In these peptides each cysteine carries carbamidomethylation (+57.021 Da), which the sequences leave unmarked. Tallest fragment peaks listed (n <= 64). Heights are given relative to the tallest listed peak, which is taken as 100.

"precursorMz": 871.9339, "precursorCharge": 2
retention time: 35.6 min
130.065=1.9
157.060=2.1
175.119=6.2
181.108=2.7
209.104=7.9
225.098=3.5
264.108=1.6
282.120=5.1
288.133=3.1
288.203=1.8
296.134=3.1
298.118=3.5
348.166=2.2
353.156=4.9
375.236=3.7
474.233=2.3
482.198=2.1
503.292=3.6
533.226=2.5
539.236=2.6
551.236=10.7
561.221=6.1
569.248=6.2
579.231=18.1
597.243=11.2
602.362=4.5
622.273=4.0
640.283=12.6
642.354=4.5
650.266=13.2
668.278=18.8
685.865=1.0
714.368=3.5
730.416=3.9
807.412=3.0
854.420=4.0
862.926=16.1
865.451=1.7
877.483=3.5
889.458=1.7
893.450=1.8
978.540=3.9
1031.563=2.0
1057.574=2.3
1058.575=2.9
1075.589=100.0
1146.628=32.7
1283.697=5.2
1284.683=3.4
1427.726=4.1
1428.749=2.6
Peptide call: EWGSHAPTFQVQSIR (99%)
PTMs: none | Formula: C78H115N23O23 | Theoretical neutral mass: 1741.8536 Da | Precursor mass error: -0.2 ppm | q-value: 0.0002 | Protein match: Beta-crystallin A4 (CRYBA4, P53673) | Species: Homo sapiens | Stretches of unproven order: none
Peak assignments:
130.065=1.9 "none"
157.060=2.1 "none"
175.119=6.2 "y1+"
181.108=2.7 "int. HA-CO"
209.104=7.9 "int. HA"
225.098=3.5 "int. SH"
264.108=1.6 "int. GSH-H2O"
282.120=5.1 "int. GSH"
288.133=3.1 "a2+"
288.203=1.8 "y2+"
296.134=3.1 "int. SHA"
298.118=3.5 "b2-H2O+"
348.166=2.2 "none"
353.156=4.9 "int. GSHA"
375.236=3.7 "y3+"
474.233=2.3 "int. PTFQ"
482.198=2.1 "none"
503.292=3.6 "y4+"
533.226=2.5 "none"
539.236=2.6 "none"
551.236=10.7 "none"
561.221=6.1 "none"
569.248=6.2 "a5+"
579.231=18.1 "b5-H2O+"
597.243=11.2 "b5+"
602.362=4.5 "y5+"
622.273=4.0 "none"
640.283=12.6 "a6+"
642.354=4.5 "y11++"
650.266=13.2 "b6-H2O+"
668.278=18.8 "b6+"
685.865=1.0 "y12++"
714.368=3.5 "y13++"
730.416=3.9 "y6+"
807.412=3.0 "y14++"
854.420=4.0 "none"
862.926=16.1 "prec-H2O++"
865.451=1.7 "none"
877.483=3.5 "y7+"
889.458=1.7 "none"
893.450=1.8 "none"
978.540=3.9 "y8+"
1031.563=2.0 "none"
1057.574=2.3 "y9-H2O+"
1058.575=2.9 "y9-NH3+"
1075.589=100.0 "y9+"
1146.628=32.7 "y10+"
1283.697=5.2 "y11+"
1284.683=3.4 "none"
1427.726=4.1 "y13+"
1428.749=2.6 "none"

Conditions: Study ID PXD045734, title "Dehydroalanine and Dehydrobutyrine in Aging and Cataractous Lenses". Origin (species): Homo sapiens. Sample conditions: material: lens fiber cells; extract: urea-insoluble fraction. Protease for the digest: trypsin. The spectra come from Q Exactive, and fragmentation was by HCD.